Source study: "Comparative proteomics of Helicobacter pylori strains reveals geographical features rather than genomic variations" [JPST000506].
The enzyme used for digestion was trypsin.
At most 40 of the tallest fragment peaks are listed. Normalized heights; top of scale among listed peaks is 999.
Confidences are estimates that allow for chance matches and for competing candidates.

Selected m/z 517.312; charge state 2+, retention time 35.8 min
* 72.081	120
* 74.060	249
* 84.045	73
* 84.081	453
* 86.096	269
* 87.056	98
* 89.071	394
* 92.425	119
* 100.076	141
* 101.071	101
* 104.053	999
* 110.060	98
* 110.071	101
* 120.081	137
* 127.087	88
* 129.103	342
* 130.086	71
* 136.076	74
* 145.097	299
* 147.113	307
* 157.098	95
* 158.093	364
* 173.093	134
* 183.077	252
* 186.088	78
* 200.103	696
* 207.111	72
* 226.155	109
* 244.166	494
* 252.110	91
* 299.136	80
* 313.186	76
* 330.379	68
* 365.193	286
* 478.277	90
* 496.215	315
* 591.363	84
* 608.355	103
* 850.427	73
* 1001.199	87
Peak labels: 84.045 = Imm-Q-17, 84.081 = Imm-K-17, 86.096 = Imm-L/I, 87.056 = Imm-N, 101.071 = Imm-Q, 110.071 = Imm-H, 129.103 = y1-18, 130.086 = y1-17, 147.113 = y1, 183.077 = b2-17, 200.103 = b2, 226.155 = y2-18, 244.166 = y2, 313.186 = b3, 365.193 = internal IHN, 478.277 = internal IIHN, 608.355 = y5
Leading candidate: AQIIHNIPK (0.50); alternatively AQILHNIPK (0.50)
I/L variants: identical fragment masses.
Neutral mass: 1032.609 Da